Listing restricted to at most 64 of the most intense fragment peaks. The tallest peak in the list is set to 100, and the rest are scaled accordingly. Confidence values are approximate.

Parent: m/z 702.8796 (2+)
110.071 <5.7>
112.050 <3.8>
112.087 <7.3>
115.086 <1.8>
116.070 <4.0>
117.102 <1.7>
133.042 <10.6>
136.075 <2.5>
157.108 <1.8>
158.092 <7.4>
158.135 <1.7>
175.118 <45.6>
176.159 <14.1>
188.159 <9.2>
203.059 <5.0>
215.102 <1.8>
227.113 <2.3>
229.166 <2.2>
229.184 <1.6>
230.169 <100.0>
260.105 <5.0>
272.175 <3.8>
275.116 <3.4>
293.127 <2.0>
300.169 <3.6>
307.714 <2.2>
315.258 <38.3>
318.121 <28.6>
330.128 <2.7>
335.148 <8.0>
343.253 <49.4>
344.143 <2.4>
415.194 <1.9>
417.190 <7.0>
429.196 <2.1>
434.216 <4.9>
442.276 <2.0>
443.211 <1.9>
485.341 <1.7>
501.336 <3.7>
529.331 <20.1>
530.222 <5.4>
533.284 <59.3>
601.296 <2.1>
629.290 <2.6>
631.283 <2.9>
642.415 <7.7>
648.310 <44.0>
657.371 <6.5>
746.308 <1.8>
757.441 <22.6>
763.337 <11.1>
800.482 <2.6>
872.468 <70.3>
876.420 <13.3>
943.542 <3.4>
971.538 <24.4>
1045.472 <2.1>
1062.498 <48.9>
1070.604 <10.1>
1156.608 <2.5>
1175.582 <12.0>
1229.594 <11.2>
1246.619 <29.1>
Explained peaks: 230.169 intact tag; 872.468 b5; 533.284 y4; 343.253 b1; 1062.498 y8; 175.118 y1; 648.310 y5; 315.258 a1; 318.121 y2-NH3; 971.538 b6; 757.441 b4; 529.331 b2; 876.420 y7; 763.337 y6; 133.042 imm(C(cam)); 1070.604 b7; 335.148 y2; 642.415 b3; 158.092 y1-NH3; 112.087 imm(R-NH3); 417.190 y3-NH3; 530.222 int. WLDD; 260.105 int. VC[Carbamidomethyl]; 434.216 y3; 272.175 int. WL-CO; 501.336 a2; 300.169 int. WL; 943.542 a6; 631.283 y5-NH3; 330.128 int. DDV; 344.143 int. LDD; 1045.472 y8-NH3; 429.196 int. DDVV; 443.211 int. LDDV; 415.194 int. WLD; 746.308 y6-NH3; 157.108 y1-H2O; 215.102 int. DV
Best candidate: [TMT6plex]-IWLDDVVC[Carbamidomethyl]R
Confidence in the match: high, 99%
Elemental formula: C60[13C]4H102N15[15N]O17S
Calculated monoisotopic mass: 1403.7434 Da
Precursor error: +0.9 ppm
Bonds covered: 8 of 8
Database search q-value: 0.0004
From protein: Deleted in malignant brain tumors 1 protein-like (NEMVEDRAFT_v1g199744, A7RNK2)
Position in protein: 624-632

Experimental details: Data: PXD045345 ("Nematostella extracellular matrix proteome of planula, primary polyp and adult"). The sample comes from Nematostella vectensis. The enzyme used for digestion was trypsin. Instrument: Q Exactive.